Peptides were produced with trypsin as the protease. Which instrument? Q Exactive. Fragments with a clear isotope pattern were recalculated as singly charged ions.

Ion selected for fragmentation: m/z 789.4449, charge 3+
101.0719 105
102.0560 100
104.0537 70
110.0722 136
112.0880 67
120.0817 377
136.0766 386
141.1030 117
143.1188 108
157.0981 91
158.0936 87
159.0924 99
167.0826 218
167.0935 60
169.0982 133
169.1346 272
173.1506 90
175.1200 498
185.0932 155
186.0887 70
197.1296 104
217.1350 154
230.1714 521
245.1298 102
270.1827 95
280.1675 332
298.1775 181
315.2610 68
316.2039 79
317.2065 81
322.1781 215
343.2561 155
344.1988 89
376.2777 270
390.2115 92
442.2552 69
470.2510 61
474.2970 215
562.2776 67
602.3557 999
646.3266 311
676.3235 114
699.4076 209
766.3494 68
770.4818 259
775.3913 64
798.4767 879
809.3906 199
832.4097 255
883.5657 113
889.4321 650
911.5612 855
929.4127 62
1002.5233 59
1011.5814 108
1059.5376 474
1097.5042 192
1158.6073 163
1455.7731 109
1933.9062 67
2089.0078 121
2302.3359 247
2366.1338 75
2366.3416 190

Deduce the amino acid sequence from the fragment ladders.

With m/z 789.4449 and charge 3+, the precursor has a neutral mass of 2365.313 Da.

y series (read from the C-terminus; start 19.018, water plus a proton):
y1 175.1200: +156.1022 = R
y ion 562.2776: +387.1576 = an unresolved gap
y ion 676.3235: +114.0459 = N
y ion 775.3913: +99.0678 = V
y ion 832.4097: +57.0184 = G
y ion 889.4321: +57.0224 = G
y ion 1002.5233: +113.0912 = L/I
y ion 1059.5376: +57.0143 = G
y ion 1158.6073: +99.0697 = V
y ion 1455.7731: +297.1658 = an unresolved gap
Last y -> MH+ (whole peptide): 910.55 = an unresolved gap

b ions, from the N-terminus, starting at a proton (1.007):
b1 343.2561: +342.2488 = L/I with the terminal +229.16
b2 474.2970: +131.0409 = M
b3 602.3557: +128.0587 = Q
b4 699.4076: +97.0519 = P
b5 798.4767: +99.0691 = V
b6 911.5612: +113.0845 = L/I

What the steps support is (+229.16)-LMQPVL(297.1658 Da)VGLGGVN(387.1576 Da)R; they leave the rest open. I and L are not distinguished.

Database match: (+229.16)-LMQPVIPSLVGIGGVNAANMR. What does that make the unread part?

The gap of 297.1658 is PSL, calculated 297.169.
The gap of 387.1576 is AANM, calculated 387.158.
Peptide mass: 2365.318 Da (calculated).

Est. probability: 99%
Identified fragments: 175.1200 [y1], 562.2776 [y5], 676.3235 [y6], 775.3913 [y7], 832.4097 [y8], 889.4321 [y9], 1002.5233 [y10], 1059.5376 [y11], 1158.6073 [y12], 1455.7731 [y15], 343.2561 [b1], 474.2970 [b2], 602.3557 [b3], 699.4076 [b4], 798.4767 [b5], 911.5612 [b6], 158.0936 [y1-NH3], 315.2610 [a1], 770.4818 [a5], 883.5657 [a6], 2366.3416 [prec], 157.0981 [internal-VG], 167.0826 [internal-PS-H2O], 169.1346 [internal-PV-CO], 185.0932 [internal-PS], 186.0887 [internal-NA], 197.1296 [internal-PV], 270.1827 [internal-LVG], 280.1675 [internal-IPS-H2O], 298.1775 [internal-IPS], 101.0719 [imm(Q)], 104.0537 [imm(M)], 112.0880 [imm(R-NH3)], 230.1714 [cleaved tag]